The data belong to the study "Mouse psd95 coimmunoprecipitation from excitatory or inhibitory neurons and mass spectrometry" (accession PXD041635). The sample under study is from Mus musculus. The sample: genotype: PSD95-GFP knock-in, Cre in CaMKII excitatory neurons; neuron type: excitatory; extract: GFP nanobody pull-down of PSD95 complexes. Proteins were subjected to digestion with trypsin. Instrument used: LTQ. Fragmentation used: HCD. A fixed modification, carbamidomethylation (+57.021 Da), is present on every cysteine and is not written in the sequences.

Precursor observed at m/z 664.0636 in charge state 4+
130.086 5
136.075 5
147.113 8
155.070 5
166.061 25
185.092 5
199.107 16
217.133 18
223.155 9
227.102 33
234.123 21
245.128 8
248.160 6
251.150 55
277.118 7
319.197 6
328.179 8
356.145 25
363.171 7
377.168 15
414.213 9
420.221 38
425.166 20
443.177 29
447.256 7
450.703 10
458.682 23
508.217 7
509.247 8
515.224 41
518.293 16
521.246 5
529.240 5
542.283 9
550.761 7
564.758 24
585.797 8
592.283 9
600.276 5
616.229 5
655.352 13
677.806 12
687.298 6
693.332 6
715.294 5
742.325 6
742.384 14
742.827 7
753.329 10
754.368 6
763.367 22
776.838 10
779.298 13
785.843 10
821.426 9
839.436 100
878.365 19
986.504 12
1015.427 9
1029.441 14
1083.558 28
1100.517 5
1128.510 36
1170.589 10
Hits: {"IHYN[Deamidated]SHFEVPEESPFPSHAQATK": "confident, 98%"}
Theoretical neutral mass: 2652.2245 Da; Mass error: +0.3 ppm; Explained intensity: 81%; Cleavages seen: 19 of 22; From protein: Disks large-associated protein 4 (Dlgap4, B1AZP2); Protein's organism: Mus musculus; Measured neutral mass: 2652.225 Da; Order not shown by the fragments: I1-H2, S5-H6, P10-E11
Annotation: [(147.113, "y1"), (248.160, "y2"), (319.197, "y3"), (447.256, "y4"), (518.293, "y5"), (655.352, "y6"), (328.179, "y6^2"), (742.384, "y7"), (839.436, "y8"), (420.221, "y8^2"), (986.504, "y9"), (1083.558, "y10"), (542.283, "y10^2"), (1170.589, "y11"), (585.797, "y11^2"), (763.367, "y14^2"), (509.247, "y14^3"), (251.150, "b2"), (414.213, "b3"), (529.240, "b4"), (753.329, "b6"), (377.168, "b6^2"), (450.703, "b7^2"), (1029.441, "b8"), (515.224, "b8^2"), (1128.510, "b9"), (564.758, "b9^2"), (677.806, "b11^2"), (742.325, "b12^2"), (785.843, "b13^2"), (130.086, "y1-17"), (821.426, "y8-18"), (754.368, "y14-18^2"), (776.838, "b13-18^2"), (223.155, "a2"), (1100.517, "a9"), (185.092, "internal SP"), (199.107, "internal PE-28"), (217.133, "internal PF-28"), (227.102, "internal PE"), (245.128, "internal PF"), (277.118, "internal FE"), (356.145, "internal PEE"), (443.177, "internal PEES"), (521.246, "internal PSHAQ"), (592.283, "internal PSHAQA"), (687.298, "internal PEESPF"), (136.075, "immonium Y"), (742.827, "b12^2 iso1")]